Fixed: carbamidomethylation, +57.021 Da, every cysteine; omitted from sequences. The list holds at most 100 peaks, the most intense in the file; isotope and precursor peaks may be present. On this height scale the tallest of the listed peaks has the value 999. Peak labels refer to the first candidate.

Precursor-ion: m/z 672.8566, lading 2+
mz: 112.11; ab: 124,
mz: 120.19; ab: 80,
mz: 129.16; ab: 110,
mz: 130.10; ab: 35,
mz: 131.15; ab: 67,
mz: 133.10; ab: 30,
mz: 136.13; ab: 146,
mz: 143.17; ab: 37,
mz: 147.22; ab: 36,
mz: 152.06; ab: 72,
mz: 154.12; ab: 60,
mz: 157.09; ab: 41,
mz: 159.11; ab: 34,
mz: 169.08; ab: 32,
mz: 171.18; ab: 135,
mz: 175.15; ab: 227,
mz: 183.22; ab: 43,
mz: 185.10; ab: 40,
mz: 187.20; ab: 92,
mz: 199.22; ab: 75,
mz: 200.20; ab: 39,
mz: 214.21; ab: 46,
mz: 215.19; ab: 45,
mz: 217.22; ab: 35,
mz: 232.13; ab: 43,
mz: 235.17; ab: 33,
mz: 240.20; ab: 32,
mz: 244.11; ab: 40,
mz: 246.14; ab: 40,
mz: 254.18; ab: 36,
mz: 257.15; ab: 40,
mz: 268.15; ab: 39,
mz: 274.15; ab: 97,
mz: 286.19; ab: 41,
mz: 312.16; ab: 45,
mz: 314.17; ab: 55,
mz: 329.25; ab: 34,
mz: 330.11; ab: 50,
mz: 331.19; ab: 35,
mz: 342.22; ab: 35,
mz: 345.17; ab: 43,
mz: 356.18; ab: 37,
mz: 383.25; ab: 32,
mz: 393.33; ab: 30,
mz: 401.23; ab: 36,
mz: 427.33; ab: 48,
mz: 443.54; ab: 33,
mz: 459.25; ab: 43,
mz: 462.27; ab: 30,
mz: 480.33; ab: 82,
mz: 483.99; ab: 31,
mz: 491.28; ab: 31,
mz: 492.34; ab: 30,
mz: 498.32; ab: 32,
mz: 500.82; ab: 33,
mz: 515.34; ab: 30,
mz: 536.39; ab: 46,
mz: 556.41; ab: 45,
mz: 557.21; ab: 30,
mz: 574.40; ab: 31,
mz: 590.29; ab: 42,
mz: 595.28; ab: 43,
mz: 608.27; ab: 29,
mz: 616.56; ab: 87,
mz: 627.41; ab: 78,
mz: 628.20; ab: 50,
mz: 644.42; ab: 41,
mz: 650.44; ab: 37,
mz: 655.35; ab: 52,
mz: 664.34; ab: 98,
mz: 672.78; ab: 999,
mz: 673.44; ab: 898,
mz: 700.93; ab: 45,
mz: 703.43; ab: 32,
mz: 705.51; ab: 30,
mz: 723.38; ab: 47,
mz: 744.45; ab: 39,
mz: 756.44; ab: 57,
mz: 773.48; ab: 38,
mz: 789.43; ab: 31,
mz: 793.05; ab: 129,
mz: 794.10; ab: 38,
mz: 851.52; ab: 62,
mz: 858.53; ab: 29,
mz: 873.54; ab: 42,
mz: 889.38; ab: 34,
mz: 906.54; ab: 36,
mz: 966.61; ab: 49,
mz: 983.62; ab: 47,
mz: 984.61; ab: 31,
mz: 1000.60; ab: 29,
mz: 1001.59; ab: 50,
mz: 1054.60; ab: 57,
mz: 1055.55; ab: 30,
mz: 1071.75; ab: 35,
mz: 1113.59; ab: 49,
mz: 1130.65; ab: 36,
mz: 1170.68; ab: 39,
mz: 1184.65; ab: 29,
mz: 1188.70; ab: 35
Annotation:
  175.15 y1 +R
  515.34 y4 +AIR
  644.42 y5 +E
  773.48 y6 +E
  1000.60 y8 +NL
  1071.75 y9 +A
  536.39 y9(2+)
  616.56 y10(2+) +C
  274.15 b2 +LC
  345.17 b3 +A
  459.25 b4 +N
  1170.68 b10
  157.09 y1-18
  427.33 y3-17
  498.32 y4-17
  246.14 a2
Match: LCANLEEAIRR
Confidence: 99%
Elemental formula: C55H97N19O18S
Precursor mass error: +0.5 ppm
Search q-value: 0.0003
Protein: Citrate lyase alpha chain (citF, P75726)
Protein positions: 46-56
Measured neutral mass: 1343.699 Da
Stretches of unproven order: A8-R10

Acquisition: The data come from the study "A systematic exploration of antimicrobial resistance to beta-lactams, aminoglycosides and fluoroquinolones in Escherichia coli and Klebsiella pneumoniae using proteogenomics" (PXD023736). Sampled organism(s): Escherichia coli. Conditions of this sample: material: cell pellet; medium: Mueller-Hinton II broth; time: overnight culture. The protease here was trypsin. Precursors were fragmented using HCD; instrument: Orbitrap Fusion Lumos. Fragments were measured at unit resolution, so match them within 0.5 m/z.